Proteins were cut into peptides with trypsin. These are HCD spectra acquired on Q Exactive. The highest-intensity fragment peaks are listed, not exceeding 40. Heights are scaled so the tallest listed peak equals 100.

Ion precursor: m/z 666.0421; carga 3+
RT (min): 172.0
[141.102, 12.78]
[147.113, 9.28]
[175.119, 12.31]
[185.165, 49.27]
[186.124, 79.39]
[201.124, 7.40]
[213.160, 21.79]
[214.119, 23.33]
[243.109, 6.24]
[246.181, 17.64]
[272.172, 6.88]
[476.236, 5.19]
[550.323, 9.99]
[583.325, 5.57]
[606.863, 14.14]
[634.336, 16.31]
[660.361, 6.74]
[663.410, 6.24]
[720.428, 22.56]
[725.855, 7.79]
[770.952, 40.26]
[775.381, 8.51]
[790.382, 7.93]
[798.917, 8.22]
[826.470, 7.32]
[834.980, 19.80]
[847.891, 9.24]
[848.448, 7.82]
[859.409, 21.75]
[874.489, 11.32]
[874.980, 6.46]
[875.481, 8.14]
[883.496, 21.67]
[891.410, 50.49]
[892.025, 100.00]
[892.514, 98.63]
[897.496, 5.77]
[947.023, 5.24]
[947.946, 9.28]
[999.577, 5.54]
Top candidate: [+57.0215]-GVNQTNLLNFVPTRPIR
Est. probability: 60%
Measured neutral mass: 1995.104 Da
Peak annotations: 175.119 is y1; 186.124 is a2; 214.119 is b2; 550.323 is y9^2; 606.863 is y10^2; 660.361 is parent-NH3^3; 663.410 is y11^2; 720.428 is y12^2; 770.952 is y13^2; 826.470 is y14-NH3^2; 834.980 is y14^2; 883.496 is y15-NH3^2